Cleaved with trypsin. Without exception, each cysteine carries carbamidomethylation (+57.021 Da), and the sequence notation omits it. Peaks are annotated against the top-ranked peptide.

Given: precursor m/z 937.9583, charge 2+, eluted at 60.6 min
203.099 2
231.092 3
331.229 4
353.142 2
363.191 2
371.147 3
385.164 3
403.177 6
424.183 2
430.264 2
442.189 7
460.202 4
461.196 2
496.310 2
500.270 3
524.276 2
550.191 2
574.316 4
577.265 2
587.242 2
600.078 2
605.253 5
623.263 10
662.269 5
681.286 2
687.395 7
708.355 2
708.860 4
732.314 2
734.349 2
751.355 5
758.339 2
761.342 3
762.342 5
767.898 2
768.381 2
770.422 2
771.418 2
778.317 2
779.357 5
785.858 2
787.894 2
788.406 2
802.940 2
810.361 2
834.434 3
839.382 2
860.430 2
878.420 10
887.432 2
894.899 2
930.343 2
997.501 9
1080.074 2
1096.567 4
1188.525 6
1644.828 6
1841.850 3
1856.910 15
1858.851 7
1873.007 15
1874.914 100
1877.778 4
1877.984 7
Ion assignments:
331.229	y3 +IAK
574.316	y5 +NE
687.395	y6 +L
834.434	y7 +M(ox)
997.501	y8 +Y
1096.567	y9 +V
708.355	y12^2+ +YGV
1644.828	y15 +ATG
887.432	y16^2+ +E
231.092	b2 +TE
403.177	b4 +AT
460.202	b5 +G
623.263	b6 +Y
779.357	b8 +GV
878.420	b9 +V
1188.525	b11 +YM(ox)
385.164	b4-H2O
442.189	b5-H2O
605.253	b6-H2O
662.269	b7-H2O
761.342	b8-H2O
860.430	b9-H2O
203.099	a2
751.355	a8
1874.914	prec
Peptide call: TEATGYGVVYM(ox)LNEIAK, near certain, 99%
Modifications: oxidation on M11; Mass error: -5.9 ppm; Intensity explained: 65%; Backbone bonds with an ion: 11 of 16; Residues the ladder does not order: A3-T4, G7-V8, N13-E14, I15-K17